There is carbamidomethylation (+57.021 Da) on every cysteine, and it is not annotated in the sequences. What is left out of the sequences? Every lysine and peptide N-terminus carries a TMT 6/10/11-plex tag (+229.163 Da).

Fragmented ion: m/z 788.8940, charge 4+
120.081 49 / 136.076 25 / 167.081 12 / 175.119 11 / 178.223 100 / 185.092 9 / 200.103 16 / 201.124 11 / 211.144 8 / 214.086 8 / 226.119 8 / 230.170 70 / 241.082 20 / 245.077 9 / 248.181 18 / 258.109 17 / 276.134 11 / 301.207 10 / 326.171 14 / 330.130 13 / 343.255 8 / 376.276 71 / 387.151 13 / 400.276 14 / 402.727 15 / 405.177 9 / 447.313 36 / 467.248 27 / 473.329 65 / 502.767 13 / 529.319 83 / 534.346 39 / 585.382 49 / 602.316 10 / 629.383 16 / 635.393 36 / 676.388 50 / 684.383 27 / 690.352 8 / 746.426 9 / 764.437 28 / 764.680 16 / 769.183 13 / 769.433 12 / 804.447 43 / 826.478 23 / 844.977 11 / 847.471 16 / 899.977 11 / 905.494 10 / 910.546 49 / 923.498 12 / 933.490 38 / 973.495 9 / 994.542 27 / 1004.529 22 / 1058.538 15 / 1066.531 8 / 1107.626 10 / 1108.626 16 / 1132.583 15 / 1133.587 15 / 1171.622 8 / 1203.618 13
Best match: AVEFQEAQAYADDNSLLFM(ox)ETSAK (0.99)
PTMs: oxidation on M19 | Precursor mass error: +1.4 ppm | Cleavages seen: 16 of 23 | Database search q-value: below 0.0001 | Protein: Ras-related protein Rab-5C (Rab5c, P35278) | Species: Mus musculus | Neutral mass: 3151.547 Da | Order not shown by the fragments: Y10-L16, F18-M19
Peak assignments: {"imm. F": 120.081, "imm. Y": 136.076, "int(AQ)": 200.103, "int(SL)": 201.124, "intact tag": 230.170, "int(QE)": 258.109, "int(FQ)": 276.134, "b1": 301.207, "y1": 376.276, "b2": 400.276, "int(EFQ)": 405.177, "y2": 447.313, "b3": 529.319, "y3": 534.346, "y4": 635.393, "b4": 676.388, "y5-H2O": 746.426, "y5": 764.437, "b5": 804.447, "y6-CH4SO": 847.471, "a6": 905.494, "b6": 933.490, "y7-CH4SO": 994.542, "b7": 1004.529, "y7": 1058.538, "y8-CH4SO": 1107.626, "b8": 1132.583, "b8 M+1": 1133.587, "y8": 1171.622, "b9": 1203.618}

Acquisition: The biological source of the sample is Mus musculus. Lysis, trypsin digestion, TMT labelling, pooling, Fe-NTA phosphopeptide enrichment; nanoLC C18 180 min gradient on Orbitrap Fusion Lumos, DDA with HCD MS2 in Orbitrap. Experimental condition: strain: mouse embryonic fibroblasts; material: cells; medium: 25 mM glucose medium; extract: Fe-NTA phosphopeptide enrichment; mixed genotypes: IRE1 knockout and IRE1 knockout with IRE1-HA re-expression. Peptides were generated by digestion with trypsin. Mass spectrometer: Orbitrap Fusion Lumos. Fragmentation method: HCD.